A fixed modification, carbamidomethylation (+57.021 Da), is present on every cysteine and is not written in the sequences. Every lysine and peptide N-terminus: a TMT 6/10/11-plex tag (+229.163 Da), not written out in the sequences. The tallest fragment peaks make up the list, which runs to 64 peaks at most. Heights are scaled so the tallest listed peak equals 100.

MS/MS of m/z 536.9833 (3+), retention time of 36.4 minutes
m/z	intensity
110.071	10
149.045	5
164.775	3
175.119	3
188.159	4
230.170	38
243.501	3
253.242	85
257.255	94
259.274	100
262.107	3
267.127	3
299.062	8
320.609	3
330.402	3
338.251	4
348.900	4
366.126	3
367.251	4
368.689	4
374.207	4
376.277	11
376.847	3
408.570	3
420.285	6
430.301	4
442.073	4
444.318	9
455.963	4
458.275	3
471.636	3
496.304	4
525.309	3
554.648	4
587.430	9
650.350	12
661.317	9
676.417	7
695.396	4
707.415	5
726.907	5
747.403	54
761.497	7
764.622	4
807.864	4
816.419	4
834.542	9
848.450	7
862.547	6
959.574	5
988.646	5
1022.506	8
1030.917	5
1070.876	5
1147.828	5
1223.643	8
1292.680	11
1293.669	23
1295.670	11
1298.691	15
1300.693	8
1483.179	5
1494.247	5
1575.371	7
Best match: KSSTPNCK
Reliability: confident
PTMs: only the fixed ones | Calculated mass: 1607.9274 Da | Matched intensity: 23% | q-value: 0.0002 | Protein's organism: Mytilus galloprovincialis | Measured neutral mass: 1607.928 Da
Peak identities:
mz,ion
376.277,y_1
650.350,y_3
747.403,y_4
374.207,y_4^2
848.450,y_5
1022.506,y_7
587.430,b_1
761.497,b_3
862.547,b_4
834.542,a_4
230.170,cleaved tag

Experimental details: The biological source of the sample is Mytilus galloprovincialis. Sample conditions: run type: fraction series; material: gills; mixed conditions: control, solvent control (acetone) and TDCPP 10 µg/L at 7 and 28 days; extract: high pH reversed-phase peptide fraction; fraction: fraction 7. Proteolysis was carried out with trypsin. Mass spectrometer: LTQ Orbitrap Elite.